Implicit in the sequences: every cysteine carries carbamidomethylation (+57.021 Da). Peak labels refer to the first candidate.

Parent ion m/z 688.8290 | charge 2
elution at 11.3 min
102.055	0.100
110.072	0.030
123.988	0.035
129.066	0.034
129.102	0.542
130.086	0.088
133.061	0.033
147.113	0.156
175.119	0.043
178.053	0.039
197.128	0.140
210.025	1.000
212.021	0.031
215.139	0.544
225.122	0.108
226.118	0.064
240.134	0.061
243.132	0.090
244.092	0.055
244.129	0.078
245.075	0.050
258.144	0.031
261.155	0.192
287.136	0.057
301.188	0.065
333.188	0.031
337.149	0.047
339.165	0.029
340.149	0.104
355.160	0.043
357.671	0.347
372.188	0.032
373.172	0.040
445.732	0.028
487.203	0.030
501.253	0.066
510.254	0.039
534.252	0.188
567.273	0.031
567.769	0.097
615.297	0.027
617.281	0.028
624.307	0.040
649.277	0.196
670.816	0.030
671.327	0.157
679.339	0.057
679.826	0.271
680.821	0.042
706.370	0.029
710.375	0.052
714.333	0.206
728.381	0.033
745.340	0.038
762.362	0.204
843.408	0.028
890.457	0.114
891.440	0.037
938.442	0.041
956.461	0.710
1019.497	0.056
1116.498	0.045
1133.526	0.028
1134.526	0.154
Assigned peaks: 147.113 y1 | 261.155 y2 | 534.252 y5 | 649.277 y6 | 762.362 y7 | 890.457 y8 | 445.732 y8(2+) | 1019.497 y9 | 510.254 y9(2+) | 1134.526 y10 | 567.769 y10(2+) | 624.307 y11(2+) | 243.132 b2 | 487.203 b4 | 615.297 b5 | 728.381 b6 | 843.408 b7 | 1116.498 b10 | 129.102 y1-H2O | 130.086 y1-NH3 | 244.129 y2-NH3 | 372.188 y3-H2O | 373.172 y3-NH3 | 745.340 y7-NH3 | 501.253 y9-H2O(2+) | 225.122 b2-H2O | 340.149 b3-H2O | 710.375 b6-H2O | 102.055 a1 | 215.139 a2 | 679.826 prec-H2O(2+) | 240.134 int(EK-H2O) | 244.092 int(EN) | 245.075 int(N[Deamidated]E) | 258.144 int(EK)
Best hit: EIN[Deamidated]EKIDGSENK, probability 99%
Calculated mass: 1375.6467 Da
Explained intensity: 53%
Protein match: A-kinase anchor protein 3 (AKAP3, O75969)
Residues: 142-153
Precursor neutral mass: 1375.643 Da

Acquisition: The sample was taken from Homo sapiens. Conditions of this sample: material: ejaculated spermatozoa. The digestion used trypsin. Dissociation method: HCD.